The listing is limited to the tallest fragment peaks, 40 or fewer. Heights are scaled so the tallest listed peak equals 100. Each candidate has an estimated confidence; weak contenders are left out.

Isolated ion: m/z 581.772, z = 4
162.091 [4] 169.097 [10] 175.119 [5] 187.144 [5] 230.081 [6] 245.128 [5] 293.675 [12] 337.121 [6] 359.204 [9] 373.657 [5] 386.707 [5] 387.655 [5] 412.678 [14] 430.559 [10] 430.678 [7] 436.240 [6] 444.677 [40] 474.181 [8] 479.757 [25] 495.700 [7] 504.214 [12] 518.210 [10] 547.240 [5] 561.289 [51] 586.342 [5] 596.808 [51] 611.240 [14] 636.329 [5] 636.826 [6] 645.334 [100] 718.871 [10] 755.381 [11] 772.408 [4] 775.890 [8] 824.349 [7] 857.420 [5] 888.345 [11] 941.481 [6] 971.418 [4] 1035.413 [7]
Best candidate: [Acetyl]-YMHHYNFPAYSVGEARPSR
Match confidence: high
Mods: acetylation on the N-terminus; Elemental formula: C105H146N30O29S; Calculated mass: 2323.0593 Da; Share of listed intensity explained: 85%; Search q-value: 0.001; Organism: Clostridioides difficile
Fragment ions: 169.097 int. PA; 175.119 y(1); 245.128 int. FP; 293.675 y(5) 2+; 337.121 b(2); 359.204 y(3); 386.707 y(7) 2+; 387.655 b(5) 2+; 430.559 y(12) 3+; 436.240 y(8) 2+; 444.677 b(6) 2+; 474.181 b(3); 479.757 y(9) 2+; 518.210 b(7) 2+; 561.289 y(10) 2+; 586.342 y(5); 596.808 y(11) 2+; 611.240 b(4); 636.329 y(12)-H2O 2+; 636.826 y(12)-NH3 2+; 645.334 y(12) 2+; 718.871 y(13) 2+; 755.381 y(7)-NH3; 772.408 y(7); 775.890 y(14) 2+; 857.420 y(15) 2+; 888.345 b(6); 941.481 y(9)-NH3; 1035.413 b(7)

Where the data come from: Sample: Clostridioides difficile 630. Sample conditions: strain: 630; material: cell lysate; extract: RNA-bait pull-down eluate (streptavidin beads). Enzyme: trypsin. Fragmentation: HCD; instrument: Orbitrap Fusion.